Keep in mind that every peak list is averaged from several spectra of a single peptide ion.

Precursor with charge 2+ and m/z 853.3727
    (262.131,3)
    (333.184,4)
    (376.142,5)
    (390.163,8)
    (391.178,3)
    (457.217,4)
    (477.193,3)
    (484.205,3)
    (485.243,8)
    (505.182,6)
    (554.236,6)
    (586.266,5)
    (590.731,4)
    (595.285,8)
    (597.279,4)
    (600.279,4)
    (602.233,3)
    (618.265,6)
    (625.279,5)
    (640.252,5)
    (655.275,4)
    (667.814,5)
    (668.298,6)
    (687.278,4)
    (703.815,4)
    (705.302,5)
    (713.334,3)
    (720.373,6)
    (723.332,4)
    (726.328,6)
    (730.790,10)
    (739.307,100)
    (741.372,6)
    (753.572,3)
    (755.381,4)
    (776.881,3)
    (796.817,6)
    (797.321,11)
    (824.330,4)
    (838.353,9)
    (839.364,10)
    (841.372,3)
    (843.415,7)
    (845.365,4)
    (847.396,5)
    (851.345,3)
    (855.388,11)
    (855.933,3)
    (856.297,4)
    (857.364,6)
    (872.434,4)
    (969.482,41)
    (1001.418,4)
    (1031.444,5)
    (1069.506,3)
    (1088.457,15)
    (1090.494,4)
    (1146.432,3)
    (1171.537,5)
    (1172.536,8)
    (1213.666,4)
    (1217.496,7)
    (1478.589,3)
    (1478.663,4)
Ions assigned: y2 +WK = 333.184 | y4 +FD = 595.285 | y5 +Q = 723.332 | y6 +N(deam) = 838.353 | y7 +Y = 1001.418 | y8 +S = 1088.457 | y9 +E = 1217.496 | y11^2 +PY = 739.307 | y12^2 +D = 796.817 | b5 = 618.265 | b6 +S = 705.302 | y11-NH3^2 = 730.790 | b6-H2O = 687.278 | internal-DPY = 376.142 | internal-PYE = 390.163 | internal-PYES = 477.193 | internal-DPYE = 505.182 | internal-PYESY = 640.252
Ranked matches: {"IDPYESYN(deam)QFDWK": "probable, 95%"}
Modified residues: deamidation on N8
Elemental formula: C80H104N16O26
Intensity explained: 45%
Bond coverage: 9 of 12
Protein: NAD(P)H-quinone oxidoreductase subunit H, chloroplastic (ndhH, P25709)
Residues: 236-248
Protein's organism: Zea mays

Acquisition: The sample derives from Zea mays. The peptide ions were fragmented by CID.